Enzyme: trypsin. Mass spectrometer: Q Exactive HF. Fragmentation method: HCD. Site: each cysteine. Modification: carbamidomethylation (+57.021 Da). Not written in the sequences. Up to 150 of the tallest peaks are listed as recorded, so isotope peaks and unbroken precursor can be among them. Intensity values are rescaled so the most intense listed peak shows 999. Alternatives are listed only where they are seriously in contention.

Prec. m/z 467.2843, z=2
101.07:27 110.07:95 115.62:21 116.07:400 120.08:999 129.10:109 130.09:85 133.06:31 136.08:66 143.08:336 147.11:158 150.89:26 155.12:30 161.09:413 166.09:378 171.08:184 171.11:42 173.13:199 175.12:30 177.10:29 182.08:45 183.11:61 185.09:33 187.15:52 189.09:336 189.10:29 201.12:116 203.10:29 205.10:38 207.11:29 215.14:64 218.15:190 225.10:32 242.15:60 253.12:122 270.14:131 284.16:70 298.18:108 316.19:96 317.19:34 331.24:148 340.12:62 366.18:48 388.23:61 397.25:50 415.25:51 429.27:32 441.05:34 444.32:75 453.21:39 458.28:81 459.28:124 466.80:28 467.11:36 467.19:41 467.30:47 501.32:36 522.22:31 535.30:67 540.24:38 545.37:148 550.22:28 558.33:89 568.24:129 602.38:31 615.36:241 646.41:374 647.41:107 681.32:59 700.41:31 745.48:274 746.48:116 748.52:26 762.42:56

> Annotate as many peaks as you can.
- y1, 147.11
- y2, 218.15
- y3, 331.24
- y4, 444.32
- y5, 545.37
- y6, 646.41
- y7, 745.48
- b2, 189.09
- y1-H2O, 129.10
- y1-NH3, 130.09
- y2-NH3, 201.12
- y8-NH3++, 415.25
- b2-H2O, 171.08
- b3-H2O, 270.14
- a2, 161.09
- parent-H2O++, 458.28
- internal-TTL-H2O, 298.18
- internal-TTL, 316.19
- internal-TTLL, 429.27
- internal-TTL iso1, 317.19
- y6 iso1, 647.41
- y7 iso1, 746.48

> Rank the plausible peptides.
STVTTLLAK
Match confidence: very strong
Could also be: n/a

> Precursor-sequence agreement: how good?
From the calculated m/z, 467.2844, an error of -0.2 ppm follows.

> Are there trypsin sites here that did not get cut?
Count: 0.

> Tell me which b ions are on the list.
b2.